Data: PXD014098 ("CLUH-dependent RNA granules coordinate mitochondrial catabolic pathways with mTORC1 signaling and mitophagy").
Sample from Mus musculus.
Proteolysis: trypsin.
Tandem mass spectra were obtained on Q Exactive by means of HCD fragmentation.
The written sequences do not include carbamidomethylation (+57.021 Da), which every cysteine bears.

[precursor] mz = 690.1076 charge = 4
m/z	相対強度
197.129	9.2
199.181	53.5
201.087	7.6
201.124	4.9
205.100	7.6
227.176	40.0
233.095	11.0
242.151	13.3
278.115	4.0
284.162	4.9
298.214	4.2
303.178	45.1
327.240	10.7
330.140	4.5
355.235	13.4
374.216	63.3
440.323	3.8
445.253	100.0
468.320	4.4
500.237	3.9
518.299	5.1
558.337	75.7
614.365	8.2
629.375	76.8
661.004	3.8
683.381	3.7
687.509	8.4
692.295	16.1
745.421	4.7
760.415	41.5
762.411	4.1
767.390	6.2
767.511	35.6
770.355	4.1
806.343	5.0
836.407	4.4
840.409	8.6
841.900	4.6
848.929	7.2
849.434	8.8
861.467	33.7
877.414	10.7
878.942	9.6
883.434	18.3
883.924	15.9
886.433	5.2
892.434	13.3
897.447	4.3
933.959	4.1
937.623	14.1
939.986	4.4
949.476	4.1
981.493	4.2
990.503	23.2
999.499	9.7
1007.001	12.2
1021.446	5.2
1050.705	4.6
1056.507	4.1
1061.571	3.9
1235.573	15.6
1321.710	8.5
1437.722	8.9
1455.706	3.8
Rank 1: ILAGLYNPGDGHIDPYSLTMALAAGAR
Reliability: 0.99
Modifications: none; Molecular formula: C123H193N33O37S; Monoisotopic mass: 2756.3956 Da; Precursor mass error: +2.1 ppm; Intensity explained: 76%; Bond coverage: 15 of 26; From protein: Dimethylglycine dehydrogenase, mitochondrial (Dmgdh, Q9DBT9); Protein positions: 174-200; Protein's organism: Mus musculus
Peak assignments:
- a2, 199.181
- internal SL, 201.124
- internal TM-CO, 205.100
- b2, 227.176
- internal TM, 233.095
- internal LAG, 242.151
- internal YN, 278.115
- b3, 298.214
- y3, 303.178
- a4, 327.240
- b4, 355.235
- y4, 374.216
- a5, 440.323
- y5, 445.253
- b5, 468.320
- y6, 558.337
- y7, 629.375
- b7, 745.421
- y8, 760.415
- b15++, 767.390
- b16-NH3++, 840.409
- b16++, 848.929
- b16++ 13C, 849.434
- y9, 861.467
- b17-H2O++, 883.434
- b17-NH3++, 883.924
- b17++, 892.434
- b18-H2O++, 939.986
- y19-H2O++, 949.476
- b19-H2O++, 990.503
- b19++, 999.499
- y20++, 1007.001
- b20-NH3++, 1056.507
- y11, 1061.571